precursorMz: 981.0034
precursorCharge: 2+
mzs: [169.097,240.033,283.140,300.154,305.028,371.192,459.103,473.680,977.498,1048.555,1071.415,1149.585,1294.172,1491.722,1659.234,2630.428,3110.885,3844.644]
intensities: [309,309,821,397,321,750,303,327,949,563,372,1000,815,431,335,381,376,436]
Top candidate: ADLAVNDLTAFNQLADAAK, 0.90
Chemical formula: C85H137N23O30; Explained intensity: 44%; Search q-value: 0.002; Species: Bacillus subtilis; Precursor neutral mass: 1959.992 Da; Specificity: one end was not made by the enzyme; Residues whose order the peaks leave open: A1-L3, N6-L8, F11-K19
Annotation:
977.498	y9
1048.555	y10 +A
1149.585	y11 +T
1491.722	y14 +NDL
300.154	b3 +ADL
371.192	b4 +A

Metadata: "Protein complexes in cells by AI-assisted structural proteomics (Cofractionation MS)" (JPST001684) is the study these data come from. Species sampled: Bacillus subtilis subsp. subtilis str. 168. Sample conditions: strain: 168. Digestion: trypsin. Mass spectrometer: Q Exactive.